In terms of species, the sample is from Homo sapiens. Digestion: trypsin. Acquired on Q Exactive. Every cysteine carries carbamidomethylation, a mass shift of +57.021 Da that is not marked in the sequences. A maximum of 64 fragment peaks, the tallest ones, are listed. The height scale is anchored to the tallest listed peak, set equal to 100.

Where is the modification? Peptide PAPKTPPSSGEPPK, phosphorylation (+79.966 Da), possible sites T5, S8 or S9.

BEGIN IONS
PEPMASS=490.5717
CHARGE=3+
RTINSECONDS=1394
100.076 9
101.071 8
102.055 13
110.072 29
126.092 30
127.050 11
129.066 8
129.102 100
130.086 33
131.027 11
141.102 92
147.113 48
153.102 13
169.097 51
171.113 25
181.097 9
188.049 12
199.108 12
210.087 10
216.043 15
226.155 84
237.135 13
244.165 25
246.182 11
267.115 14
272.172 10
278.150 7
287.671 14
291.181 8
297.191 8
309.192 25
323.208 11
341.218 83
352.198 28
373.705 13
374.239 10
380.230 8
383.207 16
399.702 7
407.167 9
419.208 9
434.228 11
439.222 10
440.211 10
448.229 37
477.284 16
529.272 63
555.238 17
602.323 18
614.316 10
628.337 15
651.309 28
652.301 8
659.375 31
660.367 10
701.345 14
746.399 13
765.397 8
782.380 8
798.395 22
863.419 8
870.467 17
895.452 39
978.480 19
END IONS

A modification at T5 accounts for y9++ at 448.229, y8 at 798.395 and y9 at 895.452, whereas one at S8 does not. The fragment evidence, y9++ at 448.229, y8 at 798.395 and y9 at 895.452, agrees with T5 but not with S9. The peptide is PAPKT[Phospho]PPSSGEPPK; the site is T5.

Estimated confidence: very strong, 99%
Peak assignments:
* 102.055 = imm E
* 129.102 = y1-H2O
* 130.086 = y1-NH3
* 141.102 = a2
* 147.113 = y1
* 169.097 = b2
* 171.113 = y3++
* 226.155 = y2-H2O
* 244.165 = y2
* 287.671 = b6-H3PO4++
* 297.191 = internal APK
* 323.208 = y3-H2O
* 341.218 = y3
* 399.702 = y8++
* 407.167 = internal PKT[Phospho]
* 439.222 = y9-H2O++
* 448.229 = y9++
* 477.284 = b5-H3PO4
* 555.238 = internal PPSSGE
* 602.323 = y12-H3PO4++
* 614.316 = y6
* 651.309 = y12++
* 701.345 = y7
* 798.395 = y8
* 895.452 = y9
* 978.480 = y10-H3PO4